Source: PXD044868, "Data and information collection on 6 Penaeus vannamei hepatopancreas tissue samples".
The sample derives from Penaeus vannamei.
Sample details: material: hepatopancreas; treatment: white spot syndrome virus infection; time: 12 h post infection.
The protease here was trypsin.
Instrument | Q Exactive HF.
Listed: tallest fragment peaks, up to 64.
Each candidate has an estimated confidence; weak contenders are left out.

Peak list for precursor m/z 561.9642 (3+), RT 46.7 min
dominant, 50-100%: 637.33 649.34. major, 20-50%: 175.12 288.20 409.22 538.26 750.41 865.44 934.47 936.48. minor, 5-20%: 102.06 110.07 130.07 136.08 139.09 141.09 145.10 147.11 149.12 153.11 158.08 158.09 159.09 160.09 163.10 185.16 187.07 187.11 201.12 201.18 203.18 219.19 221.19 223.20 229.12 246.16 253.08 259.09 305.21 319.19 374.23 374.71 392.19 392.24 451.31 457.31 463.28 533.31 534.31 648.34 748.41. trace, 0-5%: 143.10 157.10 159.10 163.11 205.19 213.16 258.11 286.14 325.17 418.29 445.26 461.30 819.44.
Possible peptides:
1. [iTRAQ8plex]-SAADVADIVEYAR, 99%
Mods: an iTRAQ 8-plex tag on the N-terminus; Formula: C66[13C]7H118N19[15N]O25; Calculated mass: 1682.8782 Da; Intensity explained: 60%; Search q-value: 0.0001; From protein: beta-N-acetylhexosaminidase (C7M84_017251, A0A423SKW6); Position in protein: 232-244; Organism: Penaeus vannamei; Specificity: one end was not made by the enzyme; Stretches of unproven order: S1-A2
Annotated peaks:
102.06	imm(E)
136.08	imm(Y)
158.09	y1-NH3
175.12	y1
185.16	int(IV-CO)
187.07	int(AD)
201.12	int(DI-CO)
213.16	int(IV)
229.12	int(DI)
246.16	y2
258.11	int(AAD)
286.14	int(ADV)
392.19	y3-NH3
409.22	y3
463.28	b2
534.31	b3
538.26	y4
637.33	y5
649.34	b4
748.41	b5
750.41	y6
865.44	y7
934.47	b7
936.48	y8